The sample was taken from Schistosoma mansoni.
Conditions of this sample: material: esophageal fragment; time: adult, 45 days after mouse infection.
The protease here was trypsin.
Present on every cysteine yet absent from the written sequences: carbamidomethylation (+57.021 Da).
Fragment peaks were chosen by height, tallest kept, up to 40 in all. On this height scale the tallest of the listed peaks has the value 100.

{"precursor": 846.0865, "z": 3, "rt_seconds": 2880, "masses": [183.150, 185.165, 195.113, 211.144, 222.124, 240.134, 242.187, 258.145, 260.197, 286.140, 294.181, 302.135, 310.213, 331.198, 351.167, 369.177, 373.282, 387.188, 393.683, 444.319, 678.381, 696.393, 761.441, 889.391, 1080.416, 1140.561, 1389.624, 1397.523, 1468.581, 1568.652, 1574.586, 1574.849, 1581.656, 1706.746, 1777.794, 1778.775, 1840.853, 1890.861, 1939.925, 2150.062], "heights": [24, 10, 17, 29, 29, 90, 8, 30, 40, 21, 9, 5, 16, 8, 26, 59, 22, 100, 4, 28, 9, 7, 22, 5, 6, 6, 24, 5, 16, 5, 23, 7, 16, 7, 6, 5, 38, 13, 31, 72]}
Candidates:
  EKEPLVGSSEFGRDEDSTEALLK	highly likely
Mass error: +1.4 ppm | Share of listed intensity explained: 70% | Bonds covered: 8 of 22 | Observed mass: 2535.238 Da
Interpreted peaks: 183.150 is internal-PL-CO; 211.144 is internal-PL; 240.134 is b2-H2O; 242.187 is y2-H2O; 258.145 is b2; 260.197 is y2; 302.135 is internal-TEA; 310.213 is internal-PLV; 369.177 is b3-H2O; 373.282 is y3; 387.188 is b3; 444.319 is y4; 678.381 is b6-H2O; 696.393 is b6; 761.441 is y7; 1840.853 is y17; 1939.925 is y18; 2150.062 is y20